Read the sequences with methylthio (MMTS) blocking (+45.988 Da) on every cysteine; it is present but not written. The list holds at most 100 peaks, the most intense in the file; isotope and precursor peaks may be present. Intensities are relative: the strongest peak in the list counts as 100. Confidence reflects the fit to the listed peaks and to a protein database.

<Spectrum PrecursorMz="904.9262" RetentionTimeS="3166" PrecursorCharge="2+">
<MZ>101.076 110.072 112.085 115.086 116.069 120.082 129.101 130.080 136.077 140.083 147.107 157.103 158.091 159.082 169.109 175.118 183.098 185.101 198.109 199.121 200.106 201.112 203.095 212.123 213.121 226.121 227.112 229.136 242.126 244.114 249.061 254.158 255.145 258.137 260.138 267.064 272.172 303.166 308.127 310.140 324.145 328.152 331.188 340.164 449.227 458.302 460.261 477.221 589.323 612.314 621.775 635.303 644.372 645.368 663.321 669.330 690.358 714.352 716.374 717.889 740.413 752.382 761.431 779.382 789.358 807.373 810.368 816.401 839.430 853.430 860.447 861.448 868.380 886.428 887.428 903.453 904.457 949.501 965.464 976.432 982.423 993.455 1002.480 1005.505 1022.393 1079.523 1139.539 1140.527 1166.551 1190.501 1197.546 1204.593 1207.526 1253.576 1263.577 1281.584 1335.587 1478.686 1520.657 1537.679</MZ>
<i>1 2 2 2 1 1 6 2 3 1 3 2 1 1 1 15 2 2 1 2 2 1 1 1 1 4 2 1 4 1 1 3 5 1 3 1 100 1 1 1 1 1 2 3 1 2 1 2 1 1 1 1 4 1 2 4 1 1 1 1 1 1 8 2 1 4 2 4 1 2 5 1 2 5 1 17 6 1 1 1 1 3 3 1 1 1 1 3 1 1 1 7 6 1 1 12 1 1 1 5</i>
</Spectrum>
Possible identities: {"TTGAPQNHWFGPAGDPR": "very strong, 99%"}
Theoretical neutral mass: 1807.8390 Da; Bonds covered: 9 of 16
Annotation:
* 110.072 = imm(H)
* 120.082 = imm(F)
* 158.091 = y1-NH3
* 175.118 = y1
* 226.121 = internal PQ
* 255.145 = y2-NH3
* 272.172 = y2
* 324.145 = internal HW
* 340.164 = internal PQN
* 477.221 = internal PQNH
* 612.314 = y6
* 669.330 = y7
* 779.382 = a8
* 789.358 = b8-H2O
* 807.373 = b8
* 810.368 = internal PQNHWF
* 816.401 = y8
* 965.464 = a9
* 976.432 = b9-NH3
* 993.455 = b9
* 1002.480 = y9
* 1139.539 = y10
* 1140.527 = b10
* 1197.546 = b11
* 1253.576 = y11
* 1478.686 = y13
* 1520.657 = b15-NH3
* 1537.679 = b15

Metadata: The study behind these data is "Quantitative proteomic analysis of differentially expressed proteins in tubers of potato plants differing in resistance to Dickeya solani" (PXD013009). Species sampled: Solanum tuberosum. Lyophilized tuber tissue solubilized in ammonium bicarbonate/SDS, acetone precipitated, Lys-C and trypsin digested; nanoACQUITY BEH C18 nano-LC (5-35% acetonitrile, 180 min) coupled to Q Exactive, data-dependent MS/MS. The sample: material: tuber tissue. The peptides come from proteins digested with trypsin. For these measurements the instrument was Q Exactive.